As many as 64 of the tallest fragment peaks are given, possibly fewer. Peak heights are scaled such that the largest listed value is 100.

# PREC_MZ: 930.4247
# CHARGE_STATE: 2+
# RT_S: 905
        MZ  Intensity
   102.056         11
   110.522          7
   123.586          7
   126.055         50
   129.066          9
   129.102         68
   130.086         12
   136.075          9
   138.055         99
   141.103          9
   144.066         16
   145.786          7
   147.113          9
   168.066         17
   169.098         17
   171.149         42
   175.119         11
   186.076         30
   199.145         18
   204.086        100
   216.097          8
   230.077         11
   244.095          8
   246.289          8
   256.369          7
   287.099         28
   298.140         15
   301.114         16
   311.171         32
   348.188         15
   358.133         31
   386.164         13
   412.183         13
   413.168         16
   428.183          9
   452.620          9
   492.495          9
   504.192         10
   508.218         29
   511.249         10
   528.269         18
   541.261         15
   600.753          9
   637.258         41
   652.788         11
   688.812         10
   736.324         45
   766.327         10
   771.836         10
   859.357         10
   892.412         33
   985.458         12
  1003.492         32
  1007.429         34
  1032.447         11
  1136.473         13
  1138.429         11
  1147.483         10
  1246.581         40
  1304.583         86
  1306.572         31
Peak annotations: {"y1 +K": 147.113, "y3 +NS": 348.188, "y4 +C(cam)": 508.218, "y5 +E": 637.258, "y6 +V": 736.324, "y8 +GV": 892.412, "y9 +D": 1007.429, "y10 +E": 1136.473, "y12 +PA": 1304.583, "y12^2": 652.788, "b2 +VV": 199.145, "y1-H2O": 129.102, "y1-NH3": 130.086, "a2": 171.149, "int GDN": 287.099, "int PAE": 298.140, "int DNA": 301.114, "int GDNA": 358.133, "int VGDN": 386.164, "int PAED": 413.168, "immonium E": 102.056}
Top candidate: VVGDNAPAEDGVVEC(cam)NSK (firm)
Modified residues: carbamidomethylation on C15
Calculated monoisotopic mass: 1858.8367 Da
Bond coverage: 10 of 17
From protein: Protein NDRG4 (NDRG4, Q9ULP0)
Observed mass: 1858.835 Da

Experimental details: The sample was taken from Homo sapiens. The sample: run type: fraction series; material: post-mortem brain tissue; clinical group: dementia; fraction: ERLIC fraction 17. Frag. method: HCD.